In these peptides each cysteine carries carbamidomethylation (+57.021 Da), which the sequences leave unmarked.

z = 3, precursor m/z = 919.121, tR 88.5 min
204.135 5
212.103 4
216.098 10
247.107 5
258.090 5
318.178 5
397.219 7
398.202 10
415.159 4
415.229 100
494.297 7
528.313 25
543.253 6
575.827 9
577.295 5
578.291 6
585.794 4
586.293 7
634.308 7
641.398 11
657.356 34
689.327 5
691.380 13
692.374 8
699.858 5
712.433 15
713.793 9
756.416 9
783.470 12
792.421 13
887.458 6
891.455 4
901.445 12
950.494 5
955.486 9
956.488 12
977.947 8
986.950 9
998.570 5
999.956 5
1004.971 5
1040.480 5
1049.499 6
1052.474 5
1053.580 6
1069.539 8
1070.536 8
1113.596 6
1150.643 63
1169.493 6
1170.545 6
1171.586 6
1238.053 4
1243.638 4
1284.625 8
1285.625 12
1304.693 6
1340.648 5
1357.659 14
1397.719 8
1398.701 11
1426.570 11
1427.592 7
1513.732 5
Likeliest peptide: KGSFSALTYNTNIDEDNTAALLPNGK at M+1, 45% or KGSFSALTYNTN[+0.9840]IDEDNTAALLPNGK, 25% or KGSFSALTYN[+0.9840]TNIDEDNTAALLPNGK, 15% or something unlisted, 15%
Source protein: Ribonuclease P 40 subunit (Rpp40, G3GZ25); Position in protein: 89-114; Precursor neutral mass: 2754.341 Da (M+1 peak)
Matched peaks, assuming the first:
204.135,y2
212.103,int PN
216.098,int NT
318.178,y3
397.219,y4-H2O
398.202,y4-NH3
415.229,y4
528.313,y5
578.291,b6
585.794,b11²⁺
586.293,b11²⁺+i
634.308,b12-NH3²⁺
641.398,y6
691.380,b7
712.433,y7
783.470,y8
792.421,b8
955.486,b9
956.488,b9+i
977.947,b18-NH3²⁺
998.570,y10
1069.539,b10
1070.536,b10+i
1113.596,y11
1284.625,b12
1285.625,b12+i
1340.648,y13-NH3
1357.659,y13
1397.719,b13

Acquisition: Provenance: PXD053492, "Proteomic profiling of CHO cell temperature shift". Source species: Cricetulus griseus. The study asks how lowering culture temperature changes the proteome of a monoclonal antibody-producing CHO-K1 cell line. Shake-flask cultures were grown at 37 °C, and after 48 h some flasks were shifted to 31 °C while the others stayed at 37 °C. Cells were sampled for label-free LC-MS/MS proteomics. Recorded for this sample: strain: CHO-K1 (monoclonal antibody producing); material: cells; medium: SFM-II; treatment: 37 °C (no shift). Proteolysis: trypsin. Data were collected with HCD fragmentation on Orbitrap Eclipse.